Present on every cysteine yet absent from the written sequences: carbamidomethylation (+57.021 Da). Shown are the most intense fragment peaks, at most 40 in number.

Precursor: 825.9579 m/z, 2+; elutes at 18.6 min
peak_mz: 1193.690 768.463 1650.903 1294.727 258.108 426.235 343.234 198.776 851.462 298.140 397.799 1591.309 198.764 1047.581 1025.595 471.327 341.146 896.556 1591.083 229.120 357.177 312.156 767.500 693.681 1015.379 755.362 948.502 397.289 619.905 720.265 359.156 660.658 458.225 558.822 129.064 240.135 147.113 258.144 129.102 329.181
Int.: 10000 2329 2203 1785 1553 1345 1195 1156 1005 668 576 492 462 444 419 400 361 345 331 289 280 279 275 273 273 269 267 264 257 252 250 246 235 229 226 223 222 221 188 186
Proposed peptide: AGEVTPAEKPAEKPVK
Match confidence: secure
Lower-ranked matches: none in contention
Modifications: none | Mass error: +1.5 ppm
Identified fragments: 129.064 b(2), 129.102 y(1)-H2O, 147.113 y(1), 229.120 internal EV, 240.135 internal EK-H2O, 258.108 b(3), 258.144 internal EK, 298.140 internal PAE, 329.181 a(4), 343.234 y(3), 357.177 b(4), 426.235 internal PAEK, 458.225 b(5), 471.327 y(4), 755.362 b(8), 768.463 y(7), 896.556 y(8), 1025.595 y(9), 1193.690 y(11), 1294.727 y(12), 1650.903 precursor

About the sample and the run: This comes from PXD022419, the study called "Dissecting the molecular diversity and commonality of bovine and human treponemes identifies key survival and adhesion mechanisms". Sample conditions: organism: Treponema phagedenis; material: cell pellet. Cleavage enzyme: trypsin. For these measurements the instrument was Q Exactive.